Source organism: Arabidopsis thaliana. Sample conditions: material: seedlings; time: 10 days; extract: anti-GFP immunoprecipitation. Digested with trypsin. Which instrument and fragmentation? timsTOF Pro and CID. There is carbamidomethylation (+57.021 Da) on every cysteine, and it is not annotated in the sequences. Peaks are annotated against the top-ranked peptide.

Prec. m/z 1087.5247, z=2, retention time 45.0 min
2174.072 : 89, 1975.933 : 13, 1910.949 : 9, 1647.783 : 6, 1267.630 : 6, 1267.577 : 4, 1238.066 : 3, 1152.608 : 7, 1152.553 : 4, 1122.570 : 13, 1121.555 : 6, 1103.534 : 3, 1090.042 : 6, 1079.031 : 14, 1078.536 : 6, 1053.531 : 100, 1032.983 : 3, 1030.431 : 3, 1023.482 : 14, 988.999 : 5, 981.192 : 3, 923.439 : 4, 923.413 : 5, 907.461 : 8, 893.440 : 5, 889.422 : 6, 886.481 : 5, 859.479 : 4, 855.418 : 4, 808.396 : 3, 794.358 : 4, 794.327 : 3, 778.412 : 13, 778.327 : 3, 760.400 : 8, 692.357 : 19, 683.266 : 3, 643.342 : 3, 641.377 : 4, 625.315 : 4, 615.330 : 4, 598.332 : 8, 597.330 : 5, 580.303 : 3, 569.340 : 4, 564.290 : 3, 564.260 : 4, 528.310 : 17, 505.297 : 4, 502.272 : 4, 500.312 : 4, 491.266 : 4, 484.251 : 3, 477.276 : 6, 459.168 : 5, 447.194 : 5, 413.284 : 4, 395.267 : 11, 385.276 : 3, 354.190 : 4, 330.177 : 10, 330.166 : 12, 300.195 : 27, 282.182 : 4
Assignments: 692.357 (y6) | 855.418 (y7) | 1053.531 (y9) | 1152.608 (y10) | 1267.630 (y11) | 1975.933 (y17) | 300.195 (b3) | 413.284 (b4) | 528.310 (b5) | 778.412 (b7) | 907.461 (b8) | 1121.555 (b10) | 625.315 (y11-H2O++) | 282.182 (b3-H2O) | 395.267 (b4-H2O) | 597.330 (b6-H2O) | 760.400 (b7-H2O) | 1103.534 (b10-H2O) | 500.312 (a5) | 1078.536 (p-H2O++) | 1079.031 (p-NH3++) | 2174.072 (p)
Rank 1: VVTIDSYEDVPTYSEESLK
Assignment confidence: high
Modified residues: none | Elemental formula: C96H148N20O37 | Explained intensity: 64% | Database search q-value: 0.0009 | Precursor neutral mass: 2173.035 Da